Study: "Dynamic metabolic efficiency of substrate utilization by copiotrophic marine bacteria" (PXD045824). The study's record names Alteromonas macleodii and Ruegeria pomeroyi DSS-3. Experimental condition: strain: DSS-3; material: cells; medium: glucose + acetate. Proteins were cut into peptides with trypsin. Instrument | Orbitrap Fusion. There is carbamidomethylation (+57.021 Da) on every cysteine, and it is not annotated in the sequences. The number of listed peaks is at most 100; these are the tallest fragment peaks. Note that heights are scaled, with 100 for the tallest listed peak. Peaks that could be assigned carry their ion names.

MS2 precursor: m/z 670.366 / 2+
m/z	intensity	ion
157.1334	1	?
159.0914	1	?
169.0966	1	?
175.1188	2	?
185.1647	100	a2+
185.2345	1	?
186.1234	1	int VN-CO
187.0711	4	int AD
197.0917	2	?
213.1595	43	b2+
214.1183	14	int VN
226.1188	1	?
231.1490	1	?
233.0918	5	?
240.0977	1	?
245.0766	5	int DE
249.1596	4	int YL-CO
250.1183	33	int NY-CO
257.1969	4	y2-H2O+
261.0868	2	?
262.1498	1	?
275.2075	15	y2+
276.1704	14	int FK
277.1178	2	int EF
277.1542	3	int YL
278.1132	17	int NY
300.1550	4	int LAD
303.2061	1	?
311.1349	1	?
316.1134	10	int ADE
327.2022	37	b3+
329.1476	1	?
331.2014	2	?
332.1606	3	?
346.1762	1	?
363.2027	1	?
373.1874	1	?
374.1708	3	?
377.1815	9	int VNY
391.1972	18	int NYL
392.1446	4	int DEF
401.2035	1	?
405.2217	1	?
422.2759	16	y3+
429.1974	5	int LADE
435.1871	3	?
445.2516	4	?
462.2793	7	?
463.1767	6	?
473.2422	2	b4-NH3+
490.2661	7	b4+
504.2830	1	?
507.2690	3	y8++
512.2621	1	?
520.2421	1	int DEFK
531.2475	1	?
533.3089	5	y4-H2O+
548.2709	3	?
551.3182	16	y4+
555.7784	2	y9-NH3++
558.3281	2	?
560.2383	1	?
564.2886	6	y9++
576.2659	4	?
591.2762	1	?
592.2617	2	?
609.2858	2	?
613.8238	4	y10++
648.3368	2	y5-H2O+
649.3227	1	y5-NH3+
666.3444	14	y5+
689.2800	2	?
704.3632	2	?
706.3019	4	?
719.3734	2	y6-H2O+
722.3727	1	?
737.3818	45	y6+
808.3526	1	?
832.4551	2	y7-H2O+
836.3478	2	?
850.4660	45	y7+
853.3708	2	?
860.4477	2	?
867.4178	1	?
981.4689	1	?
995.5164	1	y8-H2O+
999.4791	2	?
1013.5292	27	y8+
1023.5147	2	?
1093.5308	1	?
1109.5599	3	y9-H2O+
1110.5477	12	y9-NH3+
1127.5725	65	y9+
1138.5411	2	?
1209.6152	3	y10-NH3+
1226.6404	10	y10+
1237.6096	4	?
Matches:
* IVNYLADEFKK, 99%
Modified residues: none | Elemental formula: C63H98N14O18 | Share of listed intensity explained: 86% | Protein's organism: Ruegeria pomeroyi